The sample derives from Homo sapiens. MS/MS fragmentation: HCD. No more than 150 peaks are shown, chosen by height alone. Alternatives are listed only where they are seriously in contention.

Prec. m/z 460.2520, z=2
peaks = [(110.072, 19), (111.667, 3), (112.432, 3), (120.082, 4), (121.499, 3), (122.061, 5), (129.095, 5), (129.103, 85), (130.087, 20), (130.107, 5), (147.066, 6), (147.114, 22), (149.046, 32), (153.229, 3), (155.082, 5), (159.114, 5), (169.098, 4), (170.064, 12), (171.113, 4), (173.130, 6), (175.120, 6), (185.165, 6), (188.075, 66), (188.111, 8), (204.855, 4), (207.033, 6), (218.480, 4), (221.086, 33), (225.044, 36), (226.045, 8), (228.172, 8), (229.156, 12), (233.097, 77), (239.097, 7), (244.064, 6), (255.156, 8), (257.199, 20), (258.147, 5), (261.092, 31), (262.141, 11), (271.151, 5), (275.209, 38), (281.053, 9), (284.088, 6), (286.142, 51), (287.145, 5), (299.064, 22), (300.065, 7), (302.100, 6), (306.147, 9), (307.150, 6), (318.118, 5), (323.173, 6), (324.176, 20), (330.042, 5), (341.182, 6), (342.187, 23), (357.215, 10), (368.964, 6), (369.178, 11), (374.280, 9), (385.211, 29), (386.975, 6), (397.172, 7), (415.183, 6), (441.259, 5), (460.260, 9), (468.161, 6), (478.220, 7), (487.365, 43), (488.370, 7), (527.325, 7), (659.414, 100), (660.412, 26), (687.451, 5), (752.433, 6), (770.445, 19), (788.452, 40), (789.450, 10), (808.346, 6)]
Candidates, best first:
- MEGDLVKK (prob. 0.99)
Source protein: Rho GTPase-activating protein 17 (ARHGAP17, Q68EM7); Location: 488-495; Organism: Homo sapiens; Order taken from the database: none
Peak labels: 147.114 y1, 275.209 y2, 374.280 y3, 487.365 y4, 659.414 y6, 788.452 y7, 261.092 b2, 318.118 b3, 129.103 y1-H2O, 130.087 y1-NH3, 257.199 y2-H2O, 770.445 y7-H2O, 233.097 a2, 284.088 EGD-H2O internal, 286.142 GDL internal, 302.100 EGD internal, 385.211 GDLV internal, 415.183 EGDL internal, 130.107 y1-H2O M+1, 287.145 GDL internal M+1, 488.370 y4 M+1, 660.412 y6 M+1, 789.450 y7 M+1